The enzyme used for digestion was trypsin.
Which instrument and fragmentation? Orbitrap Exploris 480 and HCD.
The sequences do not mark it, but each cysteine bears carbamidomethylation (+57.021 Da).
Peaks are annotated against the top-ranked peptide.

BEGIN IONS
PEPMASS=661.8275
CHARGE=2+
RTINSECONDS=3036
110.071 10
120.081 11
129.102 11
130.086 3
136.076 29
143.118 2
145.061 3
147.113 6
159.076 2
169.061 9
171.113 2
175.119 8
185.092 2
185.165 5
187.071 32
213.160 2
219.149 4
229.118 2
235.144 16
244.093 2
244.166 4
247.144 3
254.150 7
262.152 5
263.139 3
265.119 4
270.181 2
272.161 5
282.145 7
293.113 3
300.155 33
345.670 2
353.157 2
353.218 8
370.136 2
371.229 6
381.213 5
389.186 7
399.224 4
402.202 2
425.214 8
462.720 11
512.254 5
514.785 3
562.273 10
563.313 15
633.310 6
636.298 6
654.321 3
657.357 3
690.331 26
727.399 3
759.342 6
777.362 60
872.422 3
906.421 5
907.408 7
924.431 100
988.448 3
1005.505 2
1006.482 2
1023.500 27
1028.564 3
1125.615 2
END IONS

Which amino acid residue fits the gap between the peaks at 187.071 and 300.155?
The gap equals 113.084 and corresponds to leucine or isoleucine (L/I), which has a residue mass of 113.084.

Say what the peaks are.
y1 +R (175.119) | y2 +S (262.152) | y3 +Y (425.214) | y4 +H (562.273) | y5 +A (633.310) | y6 +G (690.331) | y6²⁺ (345.670) | y7 +S (777.362) | y7²⁺ (389.186) | y8 +F (924.431) | y8²⁺ (462.720) | y9 +V (1023.500) | y9²⁺ (512.254) | b2 +EG (187.071) | b3 +L (300.155) | b4 +V (399.224) | y8-H2O (906.421) | y8-NH3 (907.408) | y9-NH3 (1006.482) | b2-H2O (169.061) | b3-H2O (282.145) | b4-H2O (381.213) | a2 (159.076) | a3 (272.161) | a4 (371.229) | int GL-CO (143.118) | int SG (145.061) | int GL (171.113) | int LV-CO (185.165) | int LV (213.160) | int VF-CO (219.149) | int VF (247.144) | int GLV (270.181) | int SGAH (353.157) | H immonium (110.071) | F immonium (120.081) | Y immonium (136.076)

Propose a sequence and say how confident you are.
{"EGLVFSGAHYSR": "99%"}

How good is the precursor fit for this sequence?
-0.8 ppm, based on a calculated m/z of 661.8280.

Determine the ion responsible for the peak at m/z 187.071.
Identity of m/z 187.071: b2 - the first 2 residues (EG), charge 1+.

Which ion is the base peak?
The m/z 924.431 peak is y8, meaning the last 8 residues (FSGAHYSR), charge 1+.

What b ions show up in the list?
b2, b3 and b4.